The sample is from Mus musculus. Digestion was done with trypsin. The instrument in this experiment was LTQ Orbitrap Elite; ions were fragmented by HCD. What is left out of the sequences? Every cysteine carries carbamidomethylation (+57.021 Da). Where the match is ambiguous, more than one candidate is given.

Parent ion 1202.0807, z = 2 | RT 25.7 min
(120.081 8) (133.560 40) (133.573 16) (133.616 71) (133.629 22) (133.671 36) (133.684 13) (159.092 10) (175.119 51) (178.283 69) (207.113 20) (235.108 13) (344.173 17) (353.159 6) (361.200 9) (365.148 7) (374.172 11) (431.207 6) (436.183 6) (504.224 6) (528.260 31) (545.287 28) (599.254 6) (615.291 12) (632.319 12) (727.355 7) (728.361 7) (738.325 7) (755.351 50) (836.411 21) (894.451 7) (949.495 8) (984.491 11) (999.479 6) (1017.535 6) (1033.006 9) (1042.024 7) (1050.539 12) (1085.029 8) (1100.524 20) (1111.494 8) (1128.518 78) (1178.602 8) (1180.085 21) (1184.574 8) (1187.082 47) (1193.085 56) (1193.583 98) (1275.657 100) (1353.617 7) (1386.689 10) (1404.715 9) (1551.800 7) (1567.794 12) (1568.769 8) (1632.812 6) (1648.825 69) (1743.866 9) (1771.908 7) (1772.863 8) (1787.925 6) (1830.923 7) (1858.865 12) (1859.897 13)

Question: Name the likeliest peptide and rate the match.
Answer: SFSNYRPFEPQTLGFSPSWR - 0.99

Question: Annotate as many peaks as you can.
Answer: 120.08: immonium F; 159.09: immonium W; 175.12: y1; 207.11: a2; 235.11: b2; 344.17: y2-NH3; 361.20: y2; 365.15: internal-SNY; 374.17: internal-PFE; 431.21: y3-NH3; 436.18: b4; 528.26: y4-NH3; 545.29: y4; 599.25: b5; 615.29: y5-NH3; 632.32: y5; 727.36: a6; 738.33: b6-NH3; 755.35: b6; 836.41: y7; 894.45: y15-NH3^2+; 949.50: y8; 984.49: y16^2+; 999.48: b8; 1033.01: y17-NH3^2+; 1050.54: y9; 1085.03: y18^2+; 1100.52: a9; 1111.49: b9-NH3; 1128.52: b9; 1178.60: y10; 1193.09: prec-H2O^2+; 1193.58: prec-NH3^2+; 1275.66: y11; 1353.62: b11; 1386.69: y12-H2O; 1404.72: y12; 1567.79: b13; 1648.83: y14; 1787.93: y15-NH3; 1858.87: b16

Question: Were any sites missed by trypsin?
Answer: None were missed.

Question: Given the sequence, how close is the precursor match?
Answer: The calculated m/z is 1202.0795, so the error is +1.0 ppm.

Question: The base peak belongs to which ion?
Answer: The ion y11 gives the peak at m/z 1275.657; it corresponds to the last 11 residues (PQTLGFSPSWR), charge 1+.

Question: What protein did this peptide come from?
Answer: Selenide, water dikinase 2 (Sephs2, P97364), residues 34 to 53.